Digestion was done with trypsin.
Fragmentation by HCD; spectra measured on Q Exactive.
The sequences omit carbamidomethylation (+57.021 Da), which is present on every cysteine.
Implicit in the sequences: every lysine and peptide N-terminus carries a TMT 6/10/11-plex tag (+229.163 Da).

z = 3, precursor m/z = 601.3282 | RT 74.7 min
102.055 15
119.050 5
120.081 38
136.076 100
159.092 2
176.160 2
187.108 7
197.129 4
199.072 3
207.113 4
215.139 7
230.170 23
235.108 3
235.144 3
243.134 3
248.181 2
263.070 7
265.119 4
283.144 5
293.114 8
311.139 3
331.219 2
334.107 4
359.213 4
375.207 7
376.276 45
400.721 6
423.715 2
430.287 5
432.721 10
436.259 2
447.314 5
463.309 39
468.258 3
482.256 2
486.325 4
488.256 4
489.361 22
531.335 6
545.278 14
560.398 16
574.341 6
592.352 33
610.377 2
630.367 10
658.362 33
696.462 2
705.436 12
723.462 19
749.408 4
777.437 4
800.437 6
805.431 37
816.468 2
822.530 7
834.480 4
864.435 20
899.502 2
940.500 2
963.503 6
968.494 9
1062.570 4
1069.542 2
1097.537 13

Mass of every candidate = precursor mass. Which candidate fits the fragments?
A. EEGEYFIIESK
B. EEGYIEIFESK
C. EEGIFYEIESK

Candidate C. Tally of matched b and y ions: 8 for A, 6 for B and 12 for C.

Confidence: very high
Peak identities:
- y1+, 376.276
- y2+, 463.309
- y3+, 592.352
- y4+, 705.436
- y5+, 834.480
- b1+, 359.213
- b2+, 488.256
- b3+, 545.278
- b4+, 658.362
- b5+, 805.431
- b6+, 968.494
- b7+, 1097.537
- y3-H2O+, 574.341
- y5-H2O+, 816.468
- a1+, 331.219
- a4+, 630.367
- a5+, 777.437
- a6+, 940.500
- a7+, 1069.542
- internal EI-CO, 215.139
- internal EI, 243.134
- internal YE-CO, 265.119
- internal FY-CO, 283.144
- internal YE, 293.114
- internal FY, 311.139
- E immonium, 102.055
- F immonium, 120.081
- Y immonium, 136.076
- whole tag, 230.170